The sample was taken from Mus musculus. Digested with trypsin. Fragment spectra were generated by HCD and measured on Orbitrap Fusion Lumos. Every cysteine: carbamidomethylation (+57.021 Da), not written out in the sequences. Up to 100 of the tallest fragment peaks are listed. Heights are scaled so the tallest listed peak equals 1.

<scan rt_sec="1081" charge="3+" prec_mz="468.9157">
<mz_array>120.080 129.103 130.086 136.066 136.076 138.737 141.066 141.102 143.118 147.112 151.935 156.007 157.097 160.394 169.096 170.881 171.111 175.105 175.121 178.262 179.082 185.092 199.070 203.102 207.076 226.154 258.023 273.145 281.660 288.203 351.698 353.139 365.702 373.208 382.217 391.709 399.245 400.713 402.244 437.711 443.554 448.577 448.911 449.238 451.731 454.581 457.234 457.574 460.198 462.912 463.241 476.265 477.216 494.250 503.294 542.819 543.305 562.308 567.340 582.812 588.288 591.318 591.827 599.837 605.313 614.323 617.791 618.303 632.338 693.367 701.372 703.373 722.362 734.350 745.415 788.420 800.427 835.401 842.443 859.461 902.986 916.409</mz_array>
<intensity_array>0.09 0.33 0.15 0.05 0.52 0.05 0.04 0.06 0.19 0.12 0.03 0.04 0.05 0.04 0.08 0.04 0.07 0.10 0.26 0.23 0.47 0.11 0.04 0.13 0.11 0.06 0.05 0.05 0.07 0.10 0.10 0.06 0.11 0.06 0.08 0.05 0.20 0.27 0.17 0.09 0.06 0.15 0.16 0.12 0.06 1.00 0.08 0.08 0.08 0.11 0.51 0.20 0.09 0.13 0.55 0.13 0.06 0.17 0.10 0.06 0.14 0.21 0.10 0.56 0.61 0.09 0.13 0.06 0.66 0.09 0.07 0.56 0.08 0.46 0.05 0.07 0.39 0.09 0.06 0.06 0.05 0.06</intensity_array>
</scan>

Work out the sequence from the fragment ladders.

Precursor m/z = 468.9157, charge = 3+, neutral mass = 1403.725 Da.

Start at 19.018 (water plus a proton) and follow the y series from the C-terminus:
y1 175.121: +156.103 = R
y2 288.203: +113.082 = L/I
y3 402.244: +114.041 = N
y4 503.294: +101.050 = T
y5 632.338: +129.044 = E
y6 703.373: +71.035 = A
y7 800.427: +97.054 = P
Between the last y ion and the whole peptide (MH+): 604.31 = residues left unassigned

Here is the b series, read from the N-terminus and starting from a proton (1.007):
b1 207.076: +206.069 = Y with the terminal +43.01
b3 477.216: +270.140 = possibly N + R
b4 605.313: +128.097 = K

These singly charged ions give only part of the sequence: [+43.0058]-Y<gap 270.140>KPAETNLR. Any L could be I.

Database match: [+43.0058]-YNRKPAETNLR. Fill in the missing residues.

270.140 = NR (calculated 270.144)
Calculated mass 1403.727 Da; observed 1403.725 Da.

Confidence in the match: highly likely
Annotated peaks: 632.338 y5, 605.313 b4, 703.373 y6, 599.837 y10^2, 503.294 y4, 136.076 immonium Y, 463.241 p-NH3^3, 179.082 a1, 800.427 y7, 400.713 y7^2, 175.121 y1, 591.318 y10-NH3^2, 399.245 int(NRK), 402.244 y3, 588.288 b4-NH3, 542.819 y9^2, 462.912 p-H2O^3, 207.076 b1, 288.203 y2, 477.216 b3, 614.323 y5-H2O, 460.198 b3-NH3, 169.096 int(PA), 141.102 int(PA-CO), 226.154 int(KP), 451.731 b7^2, 391.709 y7-H2O^2